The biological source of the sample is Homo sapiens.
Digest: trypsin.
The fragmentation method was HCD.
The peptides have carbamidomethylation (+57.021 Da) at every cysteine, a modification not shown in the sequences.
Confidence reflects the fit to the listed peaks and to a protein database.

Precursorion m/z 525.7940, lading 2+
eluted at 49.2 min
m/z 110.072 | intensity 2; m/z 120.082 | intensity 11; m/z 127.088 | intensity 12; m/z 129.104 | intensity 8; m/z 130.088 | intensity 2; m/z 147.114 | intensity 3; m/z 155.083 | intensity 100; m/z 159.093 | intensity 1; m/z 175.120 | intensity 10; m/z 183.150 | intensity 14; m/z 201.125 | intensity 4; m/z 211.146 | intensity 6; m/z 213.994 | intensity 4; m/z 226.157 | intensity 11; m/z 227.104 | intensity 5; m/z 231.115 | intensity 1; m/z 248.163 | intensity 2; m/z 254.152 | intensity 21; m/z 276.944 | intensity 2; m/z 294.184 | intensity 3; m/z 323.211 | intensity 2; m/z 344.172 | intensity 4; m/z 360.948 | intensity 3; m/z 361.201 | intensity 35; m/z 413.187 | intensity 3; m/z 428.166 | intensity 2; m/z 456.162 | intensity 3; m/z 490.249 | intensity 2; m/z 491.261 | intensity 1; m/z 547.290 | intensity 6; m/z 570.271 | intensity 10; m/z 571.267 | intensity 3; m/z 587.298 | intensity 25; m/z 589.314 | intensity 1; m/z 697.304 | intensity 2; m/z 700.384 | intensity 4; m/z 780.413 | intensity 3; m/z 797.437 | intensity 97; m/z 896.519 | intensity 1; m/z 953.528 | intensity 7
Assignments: 175.120 y_1 +R; 361.201 y_2 +W; 490.249 y_3 +E; 587.298 y_4 +P; 700.384 y_5 +L; 797.437 y_6 +P; 953.528 y_8 +GV; 155.083 b_2 +PG; 254.152 b_3 +V; 344.172 y_2-NH3; 570.271 y_4-NH3; 780.413 y_6-NH3; 127.088 a_2; 226.157 a_3; 183.150 int(PL-CO); 211.146 int(PL); 227.104 int(PE); 413.187 int(PEW); 159.093 imm. W
Match: PGVPLPEWR
Chance of being right: 0.99
PTMs: none
Molecular formula: C50H75N13O12
Theoretical neutral mass: 1049.5658 Da
Matched intensity: 85%
Protein's organism: Homo sapiens
Precursor neutral mass: 1049.573 Da
Order taken from the database: none